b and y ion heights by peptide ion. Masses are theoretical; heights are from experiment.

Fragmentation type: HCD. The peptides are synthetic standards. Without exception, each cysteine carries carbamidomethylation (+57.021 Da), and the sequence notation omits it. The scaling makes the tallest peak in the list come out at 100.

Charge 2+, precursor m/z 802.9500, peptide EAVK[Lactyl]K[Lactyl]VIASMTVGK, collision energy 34
147.113  100 <y1>
201.087  36 <b2>
204.134  22 <y2>
347.184  59 <y7++>
404.250  19 <y4>
500.271  24 <b4>
622.323  23 <y6>
693.360  28 <y7>
806.444  55 <y8>
905.512  52 <y9>
1105.629  41 <y10>
1305.745  17 <y11>

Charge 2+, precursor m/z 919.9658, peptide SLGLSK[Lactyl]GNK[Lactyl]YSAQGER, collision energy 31
175.119  41 <y1>
201.123  32 <b2>
258.145  87 <b3>
304.162  7 <y2>
361.183  29 <y3>
371.229  6 <b4>
415.224  3 <b8++>
458.261  17 <b5>
489.242  21 <y4>
560.279  20 <y5>
591.281  1 <y10++>
640.330  1 <b11++>
647.311  57 <y6>
658.377  3 <b6>
691.339  17 <y11++>
791.397  9 <y13++>
810.374  49 <y7>
819.908  3 <y14++>
829.441  2 <b8>
876.450  1 <y15++>
1010.490  17 <y8>
1029.557  3 <b9>
1124.533  28 <y9>
1181.555  100 <y10>
1192.621  1 <b10>
1381.671  29 <y11>
1468.703  34 <y12>
1581.787  1 <y13>
1638.808  4 <y14>

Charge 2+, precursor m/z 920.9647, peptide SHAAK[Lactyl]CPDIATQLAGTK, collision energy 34
147.113  13 <y1>
225.098  100 <b2>
248.160  6 <y2>
296.135  74 <b3>
305.182  21 <y3>
367.172  46 <b4>
376.219  21 <y4>
489.303  18 <y5>
567.289  43 <b5>
617.362  10 <y6>
718.409  20 <y7>
789.446  15 <y8>
902.531  13 <y9>
1017.557  4 <y10>
1114.610  70 <y11>
1593.769  4 <b15>

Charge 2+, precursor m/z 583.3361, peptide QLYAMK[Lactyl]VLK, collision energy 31
147.113  75 <y1>
242.150  41 <b2>
260.197  35 <y2>
345.715  1 <y5++>
359.265  21 <y3>
381.233  2 <y6++>
404.207  7 <b6++>
405.213  15 <b3>
462.765  2 <y7++>
476.250  20 <b4>
559.381  31 <y4>
690.422  74 <y5>
761.459  83 <y6>
906.475  8 <b7>
924.522  100 <y7>
1037.606  9 <y8>

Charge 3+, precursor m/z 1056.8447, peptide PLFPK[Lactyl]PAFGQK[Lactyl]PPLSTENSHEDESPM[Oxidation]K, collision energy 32
147.113  13 <y1>
211.144  100 <b2>
294.148  32 <y2>
304.141  7 <y5++>
328.194  9 <b5++>
358.213  37 <b3>
391.201  18 <y3>
455.265  3 <b4>
478.233  24 <y4>
494.706  2 <y8++>
607.276  27 <y5>
655.381  33 <b5>
678.372  4 <b11++>
722.303  18 <y6>
753.804  24 <y13++>
810.346  2 <y14++>
823.471  1 <b7>
831.966  7 <b14++>
851.345  7 <y7>
907.399  64 <y16++>
970.540  8 <b8>
988.404  10 <y8>
1007.457  1 <y17++>
1155.620  10 <b10>
1173.531  1 <y20++>
1189.479  3 <y10>
1257.576  15 <y22++>
1355.736  21 <b11>
1406.161  4 <y24++>
1419.569  7 <y12>
1506.601  5 <y13>

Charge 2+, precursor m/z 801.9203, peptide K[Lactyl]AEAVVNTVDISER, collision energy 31
175.119  100 <y1>
272.160  41 <b2>
401.203  36 <b3>
472.240  24 <b4>
504.278  10 <y4>
619.305  15 <y5>
666.344  6 <y12++>
670.377  1 <b6>
933.464  8 <y8>
1032.532  28 <y9>
1131.600  10 <y10>
1202.638  20 <y11>
1331.680  7 <y12>
1402.717  11 <y13>

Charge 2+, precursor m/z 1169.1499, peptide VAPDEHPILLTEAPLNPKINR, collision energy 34
171.113  10 <b2>
175.119  40 <y1>
268.166  12 <b3>
289.162  24 <y2>
742.393  27 <b14++>
859.431  90 <b8>
972.515  90 <b9>
1085.599  100 <b10>
1315.689  29 <b12>
1386.726  30 <b13>
1710.906  13 <b16>